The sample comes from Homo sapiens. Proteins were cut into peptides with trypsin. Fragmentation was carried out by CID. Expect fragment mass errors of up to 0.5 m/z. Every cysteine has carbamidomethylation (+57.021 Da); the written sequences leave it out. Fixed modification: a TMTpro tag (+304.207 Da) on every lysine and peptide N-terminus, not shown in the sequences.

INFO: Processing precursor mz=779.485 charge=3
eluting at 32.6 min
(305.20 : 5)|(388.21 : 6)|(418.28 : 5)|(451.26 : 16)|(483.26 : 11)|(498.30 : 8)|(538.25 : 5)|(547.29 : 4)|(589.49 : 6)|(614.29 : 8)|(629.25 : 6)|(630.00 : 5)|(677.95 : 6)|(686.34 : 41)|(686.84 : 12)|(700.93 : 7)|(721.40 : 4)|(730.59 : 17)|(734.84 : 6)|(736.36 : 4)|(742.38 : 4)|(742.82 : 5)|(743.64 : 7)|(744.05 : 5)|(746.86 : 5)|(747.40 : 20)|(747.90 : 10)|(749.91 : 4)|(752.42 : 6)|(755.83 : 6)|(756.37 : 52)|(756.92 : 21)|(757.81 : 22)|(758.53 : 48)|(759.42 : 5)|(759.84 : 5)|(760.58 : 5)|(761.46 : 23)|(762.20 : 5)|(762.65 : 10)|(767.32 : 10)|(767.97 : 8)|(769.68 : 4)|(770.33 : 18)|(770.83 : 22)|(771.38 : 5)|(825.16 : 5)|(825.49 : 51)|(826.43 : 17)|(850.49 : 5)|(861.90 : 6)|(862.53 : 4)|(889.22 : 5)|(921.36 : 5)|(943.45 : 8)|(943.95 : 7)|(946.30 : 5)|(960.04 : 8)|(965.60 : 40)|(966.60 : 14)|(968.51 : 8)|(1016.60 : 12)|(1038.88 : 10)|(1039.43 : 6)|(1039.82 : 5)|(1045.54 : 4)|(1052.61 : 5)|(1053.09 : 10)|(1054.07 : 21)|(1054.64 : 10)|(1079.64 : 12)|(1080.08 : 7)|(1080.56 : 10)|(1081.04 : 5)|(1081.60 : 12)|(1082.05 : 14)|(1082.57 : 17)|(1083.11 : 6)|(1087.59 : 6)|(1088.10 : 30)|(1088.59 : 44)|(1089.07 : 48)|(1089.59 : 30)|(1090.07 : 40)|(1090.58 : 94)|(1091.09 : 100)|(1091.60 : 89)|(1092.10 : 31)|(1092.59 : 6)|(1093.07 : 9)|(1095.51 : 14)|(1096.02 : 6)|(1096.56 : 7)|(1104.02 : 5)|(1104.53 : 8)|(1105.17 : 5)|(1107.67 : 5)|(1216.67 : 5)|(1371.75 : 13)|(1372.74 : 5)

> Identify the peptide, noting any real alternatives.
- LKDNKPNYK | near certain, 99%

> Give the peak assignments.
y1+ at 451.26, y2+ at 614.29, y4+ at 825.49, y6+ at 1371.75, y6++ at 686.34, y7++ at 744.05, y8++ at 960.04, b1+ at 418.28, b2+ at 850.49, b3+ at 965.60, b3++ at 483.26, b4+ at 1079.64, b5++ at 756.37, b5-H2O++ at 747.40, y4+ iso1 at 826.43, b3+ iso1 at 966.60, y6+ iso1 at 1372.74

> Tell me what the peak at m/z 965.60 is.
The ion at m/z 965.60 is b3+, corresponding to the first 3 residues (LKD), charge 1+.